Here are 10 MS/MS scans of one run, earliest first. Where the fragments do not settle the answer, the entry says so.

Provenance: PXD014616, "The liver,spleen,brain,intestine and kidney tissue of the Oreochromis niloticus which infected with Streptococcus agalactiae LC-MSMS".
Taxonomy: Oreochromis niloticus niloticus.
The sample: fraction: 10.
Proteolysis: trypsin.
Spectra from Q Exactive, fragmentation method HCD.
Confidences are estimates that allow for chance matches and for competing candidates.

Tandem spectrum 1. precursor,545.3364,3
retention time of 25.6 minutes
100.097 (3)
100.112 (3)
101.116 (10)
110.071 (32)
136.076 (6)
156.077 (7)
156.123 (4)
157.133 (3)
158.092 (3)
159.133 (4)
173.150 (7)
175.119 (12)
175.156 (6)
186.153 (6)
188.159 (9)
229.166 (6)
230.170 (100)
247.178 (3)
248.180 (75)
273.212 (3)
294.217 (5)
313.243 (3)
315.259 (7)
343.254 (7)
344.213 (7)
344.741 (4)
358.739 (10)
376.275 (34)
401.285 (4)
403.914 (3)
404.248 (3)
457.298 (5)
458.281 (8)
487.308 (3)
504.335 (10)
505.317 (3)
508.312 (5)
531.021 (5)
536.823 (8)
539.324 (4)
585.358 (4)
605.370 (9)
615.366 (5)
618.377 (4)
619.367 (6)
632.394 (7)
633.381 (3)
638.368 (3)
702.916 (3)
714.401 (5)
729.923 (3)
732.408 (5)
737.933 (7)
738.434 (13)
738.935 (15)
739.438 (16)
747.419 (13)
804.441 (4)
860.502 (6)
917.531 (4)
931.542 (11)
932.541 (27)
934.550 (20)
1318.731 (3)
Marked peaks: 376.28 -> y1 +K[TMT6plex], 504.34 -> y2 +Q, 618.38 -> y3 +N, 747.42 -> y4 +E, 804.44 -> y5 +G, 917.53 -> y6 +I, 294.22 -> b1²⁺ +[TMT6plex]-K[TMT6plex], 358.74 -> b2²⁺ +E, 508.31 -> b5²⁺ +IGE, 487.31 -> y2-NH3, 539.32 -> p-NH3³⁺, 230.17 -> tag ion
Shortlist: {"[TMT6plex]-K[TMT6plex]EIGENQK[TMT6plex] with an M+1 precursor": 0.99}

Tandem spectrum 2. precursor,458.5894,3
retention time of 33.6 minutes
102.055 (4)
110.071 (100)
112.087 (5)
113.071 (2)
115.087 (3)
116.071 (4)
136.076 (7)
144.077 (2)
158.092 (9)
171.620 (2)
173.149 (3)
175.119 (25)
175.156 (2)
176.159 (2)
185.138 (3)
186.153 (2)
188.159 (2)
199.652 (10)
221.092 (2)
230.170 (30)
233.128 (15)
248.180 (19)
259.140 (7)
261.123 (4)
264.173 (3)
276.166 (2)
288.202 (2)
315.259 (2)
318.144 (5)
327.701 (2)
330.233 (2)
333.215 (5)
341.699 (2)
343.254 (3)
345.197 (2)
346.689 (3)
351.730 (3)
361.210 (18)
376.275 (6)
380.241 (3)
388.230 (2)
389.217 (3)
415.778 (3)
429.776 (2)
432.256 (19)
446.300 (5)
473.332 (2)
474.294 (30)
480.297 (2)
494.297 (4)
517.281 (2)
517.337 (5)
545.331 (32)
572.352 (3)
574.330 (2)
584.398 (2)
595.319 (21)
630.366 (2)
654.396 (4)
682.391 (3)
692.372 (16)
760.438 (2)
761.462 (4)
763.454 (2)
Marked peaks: 175.12 -> y1 +R, 276.17 -> y2 +T, 432.26 -> y4 +GV, 595.32 -> y5 +Y, 692.37 -> y6 +P, 346.69 -> y6²⁺, 361.21 -> b1 +[TMT6plex]-M, 474.29 -> b2 +L, 545.33 -> b3 +A, 682.39 -> b4 +H, 341.70 -> b4²⁺, 158.09 -> y1-NH3, 259.14 -> y2-NH3, 333.22 -> a1, 446.30 -> a2, 517.34 -> a3, 654.40 -> a4, 221.09 -> int(YG), 233.13 -> int(PY-CO), 261.12 -> int(PY), 318.14 -> int(PYG), 110.07 -> immonium H, 112.09 -> immonium R-NH3, 136.08 -> immonium Y, 230.17 -> tag ion
Shortlist: {"[TMT6plex]-MLAHPYGVTR": 0.99}

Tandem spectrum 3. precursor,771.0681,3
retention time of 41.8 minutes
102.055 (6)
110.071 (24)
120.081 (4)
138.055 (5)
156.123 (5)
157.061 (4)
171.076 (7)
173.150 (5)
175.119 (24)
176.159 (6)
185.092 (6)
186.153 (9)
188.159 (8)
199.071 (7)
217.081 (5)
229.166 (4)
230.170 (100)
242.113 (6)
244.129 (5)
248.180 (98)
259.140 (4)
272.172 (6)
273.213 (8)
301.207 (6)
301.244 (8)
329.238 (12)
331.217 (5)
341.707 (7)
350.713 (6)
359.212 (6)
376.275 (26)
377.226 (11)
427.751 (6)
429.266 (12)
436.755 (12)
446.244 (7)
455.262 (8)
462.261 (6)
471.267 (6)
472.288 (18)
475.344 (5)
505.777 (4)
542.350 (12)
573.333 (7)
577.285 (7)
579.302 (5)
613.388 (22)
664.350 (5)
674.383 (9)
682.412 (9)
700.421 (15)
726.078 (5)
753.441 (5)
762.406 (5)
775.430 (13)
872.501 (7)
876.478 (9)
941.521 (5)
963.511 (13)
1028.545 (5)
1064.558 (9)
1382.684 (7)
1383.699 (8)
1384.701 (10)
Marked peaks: 175.12 -> y1 +R, 472.29 -> y4 +PVT, 573.33 -> y5 +T, 674.38 -> y6 +T, 775.43 -> y7 +T, 876.48 -> y8 +T, 963.51 -> y9 +S, 1064.56 -> y10 +T, 301.21 -> b1 +[TMT6plex]-A, 429.27 -> b2 +Q, 542.35 -> b3 +L, 613.39 -> b4 +A, 700.42 -> b5 +S, 872.50 -> b7 +AT, 259.14 -> y2-NH3, 455.26 -> y4-NH3, 682.41 -> b5-H2O, 753.44 -> b6-H2O, 941.52 -> b8-H2O, 273.21 -> a1, 102.06 -> immonium E, 230.17 -> tag ion
Shortlist: {"[TMT6plex]-AQLASATSSEATSTTTTPVTR with an M+1 precursor": 0.99}

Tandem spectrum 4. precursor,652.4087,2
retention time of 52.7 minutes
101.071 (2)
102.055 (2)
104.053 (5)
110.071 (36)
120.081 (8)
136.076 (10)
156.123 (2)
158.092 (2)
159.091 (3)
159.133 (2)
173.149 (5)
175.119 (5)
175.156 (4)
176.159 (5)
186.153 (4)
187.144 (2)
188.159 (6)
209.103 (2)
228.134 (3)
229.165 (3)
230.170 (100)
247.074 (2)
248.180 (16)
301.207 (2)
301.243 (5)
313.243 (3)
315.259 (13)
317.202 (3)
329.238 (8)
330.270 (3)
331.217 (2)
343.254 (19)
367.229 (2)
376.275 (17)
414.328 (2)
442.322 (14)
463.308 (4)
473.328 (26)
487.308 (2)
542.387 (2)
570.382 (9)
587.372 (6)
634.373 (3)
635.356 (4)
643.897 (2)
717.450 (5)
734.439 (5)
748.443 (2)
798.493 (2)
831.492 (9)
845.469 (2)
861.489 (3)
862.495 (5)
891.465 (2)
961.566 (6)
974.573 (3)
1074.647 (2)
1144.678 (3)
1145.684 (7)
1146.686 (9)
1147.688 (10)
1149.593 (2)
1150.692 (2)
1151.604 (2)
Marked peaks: 376.28 -> y1 +K[TMT6plex], 861.49 -> y5, 974.57 -> y6 +L, 329.24 -> b1 +[TMT6plex]-V, 442.32 -> b2 +L, 570.38 -> b3 +Q, 798.49 -> b5 +EV, 487.31 -> y2-H2O, 301.24 -> a1, 414.33 -> a2, 542.39 -> a3, 101.07 -> immonium Q, 102.06 -> immonium E, 230.17 -> tag ion, 862.50 -> y5 13C
Shortlist: {"[TMT6plex]-VLQEVEK[TMT6plex] with an M+1 precursor": 0.60, "[TMT6plex]-VLGGLEEK[TMT6plex] with an M+1 precursor": 0.10}

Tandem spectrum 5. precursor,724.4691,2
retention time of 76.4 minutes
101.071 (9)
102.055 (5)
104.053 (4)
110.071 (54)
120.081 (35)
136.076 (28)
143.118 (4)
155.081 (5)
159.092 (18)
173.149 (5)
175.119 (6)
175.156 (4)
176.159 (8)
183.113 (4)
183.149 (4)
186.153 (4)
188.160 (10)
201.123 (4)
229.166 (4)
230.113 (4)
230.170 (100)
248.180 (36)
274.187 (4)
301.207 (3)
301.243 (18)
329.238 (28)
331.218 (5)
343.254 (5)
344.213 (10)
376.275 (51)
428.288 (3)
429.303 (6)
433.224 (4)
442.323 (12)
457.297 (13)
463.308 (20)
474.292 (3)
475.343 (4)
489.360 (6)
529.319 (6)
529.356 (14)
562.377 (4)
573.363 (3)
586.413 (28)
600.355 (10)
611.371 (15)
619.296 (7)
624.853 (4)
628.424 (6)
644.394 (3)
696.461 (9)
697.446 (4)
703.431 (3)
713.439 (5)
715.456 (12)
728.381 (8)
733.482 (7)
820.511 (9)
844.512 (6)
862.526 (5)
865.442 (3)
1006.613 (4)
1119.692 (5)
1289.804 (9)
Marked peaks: 376.28 -> y1 +K[TMT6plex], 489.36 -> y2 +I, 586.41 -> y3 +P, 733.48 -> y4 +F, 820.51 -> y5 +S, 1006.61 -> y7 +SV, 1119.69 -> y8 +L, 329.24 -> b1 +[TMT6plex]-V, 442.32 -> b2 +L, 529.36 -> b3 +S, 628.42 -> b4 +V, 715.46 -> b5 +S, 862.53 -> b6 +F, 697.45 -> b5-H2O, 844.51 -> b6-H2O, 301.24 -> a1, 120.08 -> immonium F, 230.17 -> tag ion
Shortlist: {"[TMT6plex]-VLSVSFPIK[TMT6plex]": 0.99}

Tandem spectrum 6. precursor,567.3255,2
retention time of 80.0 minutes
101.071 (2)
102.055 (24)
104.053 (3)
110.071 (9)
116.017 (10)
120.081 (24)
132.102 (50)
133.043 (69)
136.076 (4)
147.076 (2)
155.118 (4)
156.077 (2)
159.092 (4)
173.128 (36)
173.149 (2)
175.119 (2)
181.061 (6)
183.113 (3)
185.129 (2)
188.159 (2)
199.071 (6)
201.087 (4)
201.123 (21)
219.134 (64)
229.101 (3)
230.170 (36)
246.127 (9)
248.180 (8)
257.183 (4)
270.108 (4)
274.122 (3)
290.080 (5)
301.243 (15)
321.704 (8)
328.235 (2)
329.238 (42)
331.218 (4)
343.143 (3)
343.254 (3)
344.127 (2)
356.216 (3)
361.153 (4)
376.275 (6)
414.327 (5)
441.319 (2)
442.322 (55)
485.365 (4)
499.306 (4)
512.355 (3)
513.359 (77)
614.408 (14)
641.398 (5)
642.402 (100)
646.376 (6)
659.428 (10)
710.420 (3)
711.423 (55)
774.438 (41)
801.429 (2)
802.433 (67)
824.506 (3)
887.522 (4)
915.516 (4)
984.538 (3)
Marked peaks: 132.10 -> y1 +L, 219.13 -> y2 +S, 329.24 -> b1 +[TMT6plex]-V, 442.32 -> b2 +L, 513.36 -> b3 +A, 642.40 -> b4 +E, 802.43 -> b5 +C[Carbamidomethyl], 915.52 -> b6 +I, 201.12 -> y2-H2O, 984.54 -> b7-H2O, 301.24 -> a1, 414.33 -> a2, 485.37 -> a3, 614.41 -> a4, 774.44 -> a5, 887.52 -> a6, 185.13 -> int(LA), 201.09 -> int(AE), 246.13 -> int(C[Carbamidomethyl]I-CO), 274.12 -> int(C[Carbamidomethyl]I), 290.08 -> int(EC[Carbamidomethyl]), 343.14 -> int(C[Carbamidomethyl]IS-H2O), 361.15 -> int(C[Carbamidomethyl]IS), 102.06 -> immonium E, 133.04 -> immonium C(cam), 230.17 -> tag ion
Shortlist: {"[TMT6plex]-VLAEC[Carbamidomethyl]ISL": 0.99}

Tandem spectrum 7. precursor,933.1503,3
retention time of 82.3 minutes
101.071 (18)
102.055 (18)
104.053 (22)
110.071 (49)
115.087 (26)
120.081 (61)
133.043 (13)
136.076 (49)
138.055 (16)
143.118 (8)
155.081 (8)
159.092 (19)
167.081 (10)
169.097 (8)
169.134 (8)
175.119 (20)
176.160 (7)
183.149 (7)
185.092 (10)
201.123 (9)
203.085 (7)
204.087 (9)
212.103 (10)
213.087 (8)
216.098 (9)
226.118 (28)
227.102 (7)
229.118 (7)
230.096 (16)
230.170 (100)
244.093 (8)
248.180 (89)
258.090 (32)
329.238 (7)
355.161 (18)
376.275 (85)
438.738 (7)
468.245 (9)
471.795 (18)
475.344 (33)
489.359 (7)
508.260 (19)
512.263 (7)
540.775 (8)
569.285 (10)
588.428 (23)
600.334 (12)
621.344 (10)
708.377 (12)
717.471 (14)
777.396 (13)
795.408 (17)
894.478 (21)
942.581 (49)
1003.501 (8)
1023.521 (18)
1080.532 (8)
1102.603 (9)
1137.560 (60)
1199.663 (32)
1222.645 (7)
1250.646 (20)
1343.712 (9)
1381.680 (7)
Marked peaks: 376.28 -> y1 +K[TMT6plex], 475.34 -> y2 +V, 588.43 -> y3 +L, 717.47 -> y4 +E, 942.58 -> y6 +PQ, 471.80 -> y6²⁺, 1102.60 -> y7 +C[Carbamidomethyl], 1199.66 -> y8 +P, 600.33 -> y8²⁺, 1343.71 -> y10 +GS, 508.26 -> b2 +[TMT6plex]-YD, 621.34 -> b3 +L, 708.38 -> b4 +S, 795.41 -> b5 +S, 894.48 -> b6 +V, 1023.52 -> b7 +E, 1080.53 -> b8 +G, 1137.56 -> b9 +G, 1250.65 -> b10 +I, 1381.68 -> b11 +M, 777.40 -> b5-H2O, 1222.65 -> a10, 167.08 -> int(SP-H2O), 185.09 -> int(SP), 201.12 -> int(LS), 203.09 -> int(MA), 216.10 -> int(AGS), 226.12 -> int(PQ), 229.12 -> int(DL), 230.10 -> int(PC[Carbamidomethyl]-CO), 244.09 -> int(EGG), 258.09 -> int(PC[Carbamidomethyl]), 355.16 -> int(PQE), 468.25 -> int(PQEL), 101.07 -> immonium Q, 102.06 -> immonium E, 104.05 -> immonium M, 133.04 -> immonium C(cam), 136.08 -> immonium Y, 230.17 -> tag ion
Shortlist: {"[TMT6plex]-YDLSSVEGGIMAGSPC[Carbamidomethyl]PQELVK[TMT6plex] with an M+2 precursor": 0.99}

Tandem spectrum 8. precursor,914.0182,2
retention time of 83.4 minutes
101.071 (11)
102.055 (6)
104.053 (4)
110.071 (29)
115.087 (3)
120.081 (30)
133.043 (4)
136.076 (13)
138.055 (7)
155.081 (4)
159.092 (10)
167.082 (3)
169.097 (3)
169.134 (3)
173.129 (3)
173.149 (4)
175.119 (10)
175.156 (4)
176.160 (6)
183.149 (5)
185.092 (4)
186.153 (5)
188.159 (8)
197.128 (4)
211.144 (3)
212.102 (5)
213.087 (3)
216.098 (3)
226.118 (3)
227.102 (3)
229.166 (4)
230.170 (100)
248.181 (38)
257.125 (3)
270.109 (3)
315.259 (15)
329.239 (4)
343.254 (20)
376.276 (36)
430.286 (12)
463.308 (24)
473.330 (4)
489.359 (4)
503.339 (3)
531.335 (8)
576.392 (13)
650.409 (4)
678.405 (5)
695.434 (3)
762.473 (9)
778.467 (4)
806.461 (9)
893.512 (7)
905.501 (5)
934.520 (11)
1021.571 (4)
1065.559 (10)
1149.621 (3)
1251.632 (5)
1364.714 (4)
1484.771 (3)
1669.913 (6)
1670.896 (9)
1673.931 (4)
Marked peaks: 376.28 -> y1 +K[TMT6plex], 463.31 -> y2 +S, 576.39 -> y3 +I, 762.47 -> y4 +W, 893.51 -> y5 +M, 1021.57 -> y6 +Q, 1149.62 -> y7 +Q, 1484.77 -> y10 +STF, 343.25 -> b1 +[TMT6plex]-L, 430.29 -> b2 +S, 531.34 -> b3 +T, 678.41 -> b4 +F, 806.46 -> b5 +Q, 934.52 -> b6 +Q, 1065.56 -> b7 +M, 1251.63 -> b8 +W, 1364.71 -> b9 +I, 315.26 -> a1, 503.34 -> a3, 650.41 -> a4, 778.47 -> a5, 905.50 -> p-NH3²⁺, 257.13 -> int(QQ), 101.07 -> immonium Q, 104.05 -> immonium M, 120.08 -> immonium F, 159.09 -> immonium W, 230.17 -> tag ion
Shortlist: {"[TMT6plex]-LSTFQQMWISK[TMT6plex]": 0.99}

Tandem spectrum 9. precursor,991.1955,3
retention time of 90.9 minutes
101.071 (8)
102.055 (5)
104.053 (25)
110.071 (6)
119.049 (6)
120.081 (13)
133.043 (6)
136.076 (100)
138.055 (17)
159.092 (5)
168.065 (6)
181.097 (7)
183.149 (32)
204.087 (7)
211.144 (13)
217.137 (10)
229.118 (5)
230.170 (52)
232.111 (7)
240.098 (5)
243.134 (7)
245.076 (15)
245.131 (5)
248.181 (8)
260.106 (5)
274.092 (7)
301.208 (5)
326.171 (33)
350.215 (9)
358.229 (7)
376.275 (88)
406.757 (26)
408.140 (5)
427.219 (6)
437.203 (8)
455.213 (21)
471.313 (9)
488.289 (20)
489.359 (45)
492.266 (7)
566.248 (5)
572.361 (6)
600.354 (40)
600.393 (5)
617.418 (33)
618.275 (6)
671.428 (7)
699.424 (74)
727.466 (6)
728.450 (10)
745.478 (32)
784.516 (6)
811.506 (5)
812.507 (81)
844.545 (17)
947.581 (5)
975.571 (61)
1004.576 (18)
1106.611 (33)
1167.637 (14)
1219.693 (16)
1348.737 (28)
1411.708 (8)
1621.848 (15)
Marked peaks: 376.28 -> y1 +K[TMT6plex], 489.36 -> y2 +L, 617.42 -> y3 +Q, 745.48 -> y4 +Q, 844.55 -> y5 +V, 1004.58 -> y6 +C[Carbamidomethyl], 1167.64 -> y7 +Y, 1411.71 -> y9 +DE, 1621.85 -> y11 +PI, 301.21 -> b1 +[TMT6plex]-A, 358.23 -> b2 +G, 471.31 -> b3 +L, 600.35 -> b4 +E, 699.42 -> b5 +V, 812.51 -> b6 +I, 975.57 -> b7 +Y, 1106.61 -> b8 +M, 1219.69 -> b9 +I, 1348.74 -> b10 +E, 600.39 -> y3-NH3, 727.47 -> y4-H2O, 728.45 -> y4-NH3, 572.36 -> a4, 671.43 -> a5, 784.52 -> a6, 947.58 -> a7, 183.15 -> int(PI-CO), 211.14 -> int(PI), 217.14 -> int(MI-CO), 229.12 -> int(EV), 232.11 -> int(C[Carbamidomethyl]V-CO), 243.13 -> int(LE), 245.08 -> int(DE), 245.13 -> int(MI), 260.11 -> int(C[Carbamidomethyl]V), 326.17 -> int(PID), 408.14 -> int(DEY), 455.21 -> int(EPID), 618.28 -> int(PIDEY), 101.07 -> immonium Q, 102.06 -> immonium E, 104.05 -> immonium M, 133.04 -> immonium C(cam), 136.08 -> immonium Y, 230.17 -> tag ion
Shortlist: {"[TMT6plex]-AGLEVIYMIEPIDEYC[Carbamidomethyl]VQQLK[TMT6plex] with an M+2 precursor": 0.99}

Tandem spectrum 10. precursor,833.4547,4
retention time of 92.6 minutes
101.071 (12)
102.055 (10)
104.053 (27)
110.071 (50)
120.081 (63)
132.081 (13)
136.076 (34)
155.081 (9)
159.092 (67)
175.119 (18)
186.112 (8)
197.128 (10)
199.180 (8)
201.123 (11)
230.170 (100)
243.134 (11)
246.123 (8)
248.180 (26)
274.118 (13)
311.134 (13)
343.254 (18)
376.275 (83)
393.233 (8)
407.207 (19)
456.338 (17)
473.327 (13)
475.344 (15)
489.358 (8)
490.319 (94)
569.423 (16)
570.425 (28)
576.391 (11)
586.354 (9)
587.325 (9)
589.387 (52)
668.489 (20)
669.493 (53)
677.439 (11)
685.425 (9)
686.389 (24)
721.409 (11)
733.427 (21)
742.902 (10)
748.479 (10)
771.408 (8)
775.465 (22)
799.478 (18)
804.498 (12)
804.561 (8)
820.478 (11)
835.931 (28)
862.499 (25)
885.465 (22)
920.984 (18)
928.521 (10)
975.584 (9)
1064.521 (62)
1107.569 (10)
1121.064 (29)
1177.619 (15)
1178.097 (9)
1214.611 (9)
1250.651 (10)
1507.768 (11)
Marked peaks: 376.28 -> y1 +K[TMT6plex], 490.32 -> y2 +N, 589.39 -> y3 +V, 775.47 -> y4 +W, 862.50 -> y5 +S, 975.58 -> y6 +I, 393.23 -> b1 +[TMT6plex]-Y, 721.41 -> b4 +TLN, 820.48 -> b5 +V, 1177.62 -> b8 +LED, 742.90 -> b11²⁺ +LGH, 771.41 -> b12²⁺ +G, 835.93 -> b13²⁺ +E, 885.47 -> b14²⁺ +V, 920.98 -> b15²⁺ +A, 1064.52 -> b18²⁺ +GDD, 1121.06 -> b19²⁺ +L, 201.12 -> int(IS), 243.13 -> int(LE), 246.12 -> int(SW-CO), 274.12 -> int(SW), 102.06 -> immonium E, 110.07 -> immonium H, 136.08 -> immonium Y, 159.09 -> immonium W, 230.17 -> tag ion
Shortlist: {"[TMT6plex]-YTLNVLEDLGHGEVAGDDLIISWVNK[TMT6plex] with an M+2 precursor": 0.99}